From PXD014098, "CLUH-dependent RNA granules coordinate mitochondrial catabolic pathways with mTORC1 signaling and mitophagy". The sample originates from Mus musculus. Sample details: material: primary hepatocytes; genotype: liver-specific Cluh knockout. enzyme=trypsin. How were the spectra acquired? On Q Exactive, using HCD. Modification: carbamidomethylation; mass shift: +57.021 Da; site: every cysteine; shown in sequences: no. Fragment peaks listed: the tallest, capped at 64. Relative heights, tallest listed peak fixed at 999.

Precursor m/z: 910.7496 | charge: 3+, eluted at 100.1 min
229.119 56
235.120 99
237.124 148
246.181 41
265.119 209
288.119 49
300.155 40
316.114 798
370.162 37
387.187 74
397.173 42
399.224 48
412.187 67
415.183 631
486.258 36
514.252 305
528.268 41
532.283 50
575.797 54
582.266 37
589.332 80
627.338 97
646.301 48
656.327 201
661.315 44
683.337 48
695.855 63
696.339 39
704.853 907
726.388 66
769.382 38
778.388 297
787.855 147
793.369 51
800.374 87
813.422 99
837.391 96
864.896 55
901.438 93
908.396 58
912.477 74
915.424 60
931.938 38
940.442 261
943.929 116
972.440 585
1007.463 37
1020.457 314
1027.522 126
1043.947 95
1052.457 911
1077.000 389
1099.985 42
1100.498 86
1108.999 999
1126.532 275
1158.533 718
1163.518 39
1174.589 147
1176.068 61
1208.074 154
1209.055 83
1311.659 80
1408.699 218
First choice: DAEVVLCGGTESM(ox)SQSPYCVRNVR
Est. probability: 99%
Mass error: +2.3 ppm
Intensity explained: 65%
Bond coverage: 12 of 23
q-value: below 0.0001
Protein match: 3-ketoacyl-CoA thiolase, mitochondrial (Acaa2, Q8BWT1)
Position in protein: 110-133
Organism: Mus musculus
Neutral mass: 2729.227 Da
Residues the ladder does not order: D1-E3, S12-M13, S14-Q15, P17-R24
Peak assignments: 1108.999 (y19²⁺), 1052.457 (y18²⁺), 316.114 (b3), 1158.533 (y20²⁺), 415.183 (b4), 972.440 (y17²⁺), 1077.000 (y19-CH4SO²⁺), 1020.457 (y18-CH4SO²⁺), 514.252 (b5), 1126.532 (y20-CH4SO²⁺), 940.442 (y17-CH4SO²⁺), 1208.074 (y21²⁺), 943.929 (y16²⁺), 627.338 (b6), 1043.947 (y18-NH3²⁺), 800.374 (y13²⁺), 387.187 (a4), 1176.068 (y21-CH4SO²⁺), 915.424 (y15²⁺), 229.119 (internal EV), 864.896 (y14²⁺), 575.797 (y9²⁺), 532.283 (y8²⁺), 288.119 (a3), 683.337 (y11²⁺), 399.224 (internal AEVV), 1099.985 (y19-H2O²⁺), 397.173 (b4-H2O), 300.155 (internal AEV), 486.258 (a5)
Probably co-isolated: TYFPHFDVSHGSAQVK, charge 2, m/z 910.44; its peaks: 246.181 (y2), 265.119 (b2), 412.187 (b3), 589.332 (y6), 646.301 (b5), 726.388 (y7), 793.369 (b6), 813.422 (y8), 908.396 (b7), 1007.463 (b8), 1027.522 (y10), 1174.589 (y11), 1408.699 (y13)